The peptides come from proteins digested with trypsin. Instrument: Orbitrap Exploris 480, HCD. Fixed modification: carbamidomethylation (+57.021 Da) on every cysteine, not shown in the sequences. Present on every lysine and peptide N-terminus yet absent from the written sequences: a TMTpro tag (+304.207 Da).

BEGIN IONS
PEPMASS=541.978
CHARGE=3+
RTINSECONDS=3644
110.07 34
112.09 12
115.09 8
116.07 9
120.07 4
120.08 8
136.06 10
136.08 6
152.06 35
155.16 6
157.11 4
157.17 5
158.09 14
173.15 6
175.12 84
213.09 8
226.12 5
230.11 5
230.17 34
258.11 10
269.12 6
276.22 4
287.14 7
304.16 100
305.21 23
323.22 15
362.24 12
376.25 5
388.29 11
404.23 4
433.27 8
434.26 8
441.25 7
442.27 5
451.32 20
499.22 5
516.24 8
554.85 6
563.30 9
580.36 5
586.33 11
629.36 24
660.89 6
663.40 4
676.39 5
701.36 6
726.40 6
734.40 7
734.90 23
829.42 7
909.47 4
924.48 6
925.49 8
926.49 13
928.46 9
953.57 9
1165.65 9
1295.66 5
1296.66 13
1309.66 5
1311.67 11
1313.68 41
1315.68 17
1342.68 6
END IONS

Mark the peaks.
112.09 Imm-R-NH3
157.11 y1-H2O
158.09 y1-NH3
175.12 y1
287.14 y2-NH3
304.16 y2
305.21 cleaved tag
434.26 b1
499.22 y4-NH3
516.24 y4
554.85 b4(2+)
563.30 b2
660.89 b6(2+)
676.39 b3

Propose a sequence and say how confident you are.
EELKPDER
Match confidence: near certain
Lower-ranked matches: none in contention

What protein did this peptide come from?
Semaphorin-3D (SEMA3D, O95025), residues 635 to 642.